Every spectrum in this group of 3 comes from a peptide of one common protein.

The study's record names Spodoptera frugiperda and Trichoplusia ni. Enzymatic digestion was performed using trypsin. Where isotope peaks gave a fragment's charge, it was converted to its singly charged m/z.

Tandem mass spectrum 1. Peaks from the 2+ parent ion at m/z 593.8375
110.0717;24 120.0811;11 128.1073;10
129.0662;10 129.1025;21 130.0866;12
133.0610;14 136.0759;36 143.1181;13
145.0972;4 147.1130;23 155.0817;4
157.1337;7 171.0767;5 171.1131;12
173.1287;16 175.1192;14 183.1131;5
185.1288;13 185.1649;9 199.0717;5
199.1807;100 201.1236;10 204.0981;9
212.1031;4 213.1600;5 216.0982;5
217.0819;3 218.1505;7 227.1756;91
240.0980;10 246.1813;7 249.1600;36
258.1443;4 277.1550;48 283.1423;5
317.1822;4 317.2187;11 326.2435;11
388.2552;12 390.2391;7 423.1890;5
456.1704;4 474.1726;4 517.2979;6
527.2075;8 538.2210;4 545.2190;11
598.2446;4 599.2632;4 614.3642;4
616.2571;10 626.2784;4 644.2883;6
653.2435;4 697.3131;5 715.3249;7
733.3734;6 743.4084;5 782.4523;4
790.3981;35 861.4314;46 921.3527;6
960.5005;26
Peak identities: 129.0662 internal AG | 129.1025 y1-H2O | 130.0866 y1-NH3 | 143.1181 internal VA-CO | 147.1130 y1 | 171.1131 internal VA | 185.1649 internal LV-CO | 199.0717 internal SE-H2O | 199.1807 a2 | 213.1600 internal LV | 216.0982 internal AGS | 217.0819 internal SE | 227.1756 b2 | 246.1813 y2 | 317.2187 y3 | 326.2435 b3 | 388.2552 y4 | 517.2979 y5 | 733.3734 y7 | 790.3981 y8 | 861.4314 y9 | 960.5005 y10
Peptide call: LLVAGSEEAAVK
Match probability: 99%
Competing matches: none in contention

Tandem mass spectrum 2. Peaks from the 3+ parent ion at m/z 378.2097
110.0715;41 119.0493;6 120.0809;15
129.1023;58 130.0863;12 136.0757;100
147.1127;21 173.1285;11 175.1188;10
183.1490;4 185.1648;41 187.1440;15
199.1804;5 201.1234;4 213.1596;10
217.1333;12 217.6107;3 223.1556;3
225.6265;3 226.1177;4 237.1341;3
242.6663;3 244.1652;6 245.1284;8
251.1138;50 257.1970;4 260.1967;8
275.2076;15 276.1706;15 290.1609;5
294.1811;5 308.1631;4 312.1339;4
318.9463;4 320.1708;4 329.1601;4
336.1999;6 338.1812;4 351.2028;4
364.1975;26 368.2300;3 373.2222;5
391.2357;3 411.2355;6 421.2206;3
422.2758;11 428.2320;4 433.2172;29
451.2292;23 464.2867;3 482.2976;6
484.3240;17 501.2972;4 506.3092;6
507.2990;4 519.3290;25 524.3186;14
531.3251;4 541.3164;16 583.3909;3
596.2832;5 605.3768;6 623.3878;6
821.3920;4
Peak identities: 110.0715 imm(H) | 120.0809 imm(F) | 129.1023 y1-H2O | 130.0863 y1-NH3 | 136.0757 imm(Y) | 147.1127 y1 | 173.1285 internal IS-CO | 201.1234 internal IS | 217.1333 internal PF-CO | 226.1177 b4²⁺ | 245.1284 internal PF | 251.1138 b2 | 257.1970 y2-H2O | 275.2076 y2 | 276.1706 internal FK | 320.1708 internal HIS-H2O | 336.1999 a3 | 338.1812 internal HIS | 364.1975 b3 | 373.2222 internal PFK | 422.2758 y3 | 433.2172 b4-H2O | 451.2292 b4 | 519.3290 y4 | 596.2832 b5-H2O
Peptide call: [+42.0106]-AHISYPFKK
Match probability: 99%
Competing matches: none in contention

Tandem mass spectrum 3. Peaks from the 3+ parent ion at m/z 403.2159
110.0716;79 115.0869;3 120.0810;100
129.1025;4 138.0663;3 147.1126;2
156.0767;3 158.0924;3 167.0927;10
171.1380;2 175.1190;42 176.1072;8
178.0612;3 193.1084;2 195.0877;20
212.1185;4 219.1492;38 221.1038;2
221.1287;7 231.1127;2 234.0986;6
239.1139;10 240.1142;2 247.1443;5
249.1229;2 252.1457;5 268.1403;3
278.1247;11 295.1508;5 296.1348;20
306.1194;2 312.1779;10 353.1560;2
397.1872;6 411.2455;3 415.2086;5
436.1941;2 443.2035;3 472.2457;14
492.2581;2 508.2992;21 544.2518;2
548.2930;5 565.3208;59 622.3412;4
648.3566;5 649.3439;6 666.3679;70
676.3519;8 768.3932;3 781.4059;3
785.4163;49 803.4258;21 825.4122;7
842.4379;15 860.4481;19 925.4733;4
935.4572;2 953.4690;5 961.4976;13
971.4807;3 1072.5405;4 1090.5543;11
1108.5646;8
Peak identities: 110.0716 imm(H) | 120.0810 imm(F) | 158.0924 y1-NH3 | 167.0927 internal GH-CO | 175.1190 y1 | 195.0877 internal GH | 219.1492 a2 | 221.1038 internal HT-H2O | 221.1287 internal FT-CO | 231.1127 internal FT-H2O | 239.1139 internal HT | 247.1443 b2 | 249.1229 internal FT | 278.1247 internal TGH-H2O | 295.1508 y2-NH3 | 296.1348 internal TGH | 312.1779 y2 | 353.1560 internal GHTG | 411.2455 y3 | 443.2035 internal FTGH | 472.2457 y9-H2O²⁺ | 508.2992 y4 | 548.2930 y5-NH3 | 565.3208 y5 | 648.3566 y6-H2O | 649.3439 y6-NH3 | 666.3679 y6 | 785.4163 y7-H2O | 803.4258 y7 | 842.4379 y8-H2O | 860.4481 y8 | 961.4976 y9 | 1090.5543 y10-H2O | 1108.5646 y10
Peptide call: VFTGHTGPVHR
Match probability: 99%
Competing matches: none in contention

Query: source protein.
U3 small nucleolar RNA-associated protein 15 homolog (LOC118274166, A0A2H1WFH4, Spodoptera frugiperda).

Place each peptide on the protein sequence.
AHISYPFKK (2-10), LLVAGSEEAAVK (98-109), VFTGHTGPVHR (121-131).

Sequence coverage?
32 of 529 residues; coverage 6%.